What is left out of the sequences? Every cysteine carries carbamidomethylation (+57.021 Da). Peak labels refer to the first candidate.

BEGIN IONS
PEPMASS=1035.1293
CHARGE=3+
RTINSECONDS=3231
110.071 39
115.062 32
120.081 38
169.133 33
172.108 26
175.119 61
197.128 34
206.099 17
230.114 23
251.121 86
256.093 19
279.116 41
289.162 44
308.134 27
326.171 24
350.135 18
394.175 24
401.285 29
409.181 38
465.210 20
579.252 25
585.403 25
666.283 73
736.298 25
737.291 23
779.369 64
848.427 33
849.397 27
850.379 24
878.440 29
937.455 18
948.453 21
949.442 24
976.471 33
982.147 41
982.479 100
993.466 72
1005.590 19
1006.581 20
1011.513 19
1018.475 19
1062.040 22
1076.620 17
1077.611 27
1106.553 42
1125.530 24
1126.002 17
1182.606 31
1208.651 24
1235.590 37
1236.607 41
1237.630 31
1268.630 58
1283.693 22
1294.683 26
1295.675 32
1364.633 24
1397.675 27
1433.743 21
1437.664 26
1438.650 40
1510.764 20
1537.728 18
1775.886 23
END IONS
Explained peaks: y1 +R = 175.119; y2 +N = 289.162; y6 = 737.291; y7 +L = 850.379; y8 +V = 949.442; y11 +TSV = 1236.607; y13 +SD = 1438.650; y14 +V = 1537.728; y20^2+ = 1125.530; b2 +MF = 279.116; a2 = 251.121; imm(H) = 110.071; imm(F) = 120.081
Top hit: MFFDAELSQMQTHVSDTSVVLSMDN(deam)NR
Confidence: fair
Alternative assignments: MFFDAELSQMQTHVSDTSVVLSMDNN(deam)R (speculative)
Localization is not certain.

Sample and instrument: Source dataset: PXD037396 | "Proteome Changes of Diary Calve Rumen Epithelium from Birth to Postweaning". The analysed material came from Bos taurus. Recorded for this sample: strain: Holstein; material: rumen epithelium. Digest: trypsin. MS/MS on Q Exactive HF, fragmentation by HCD.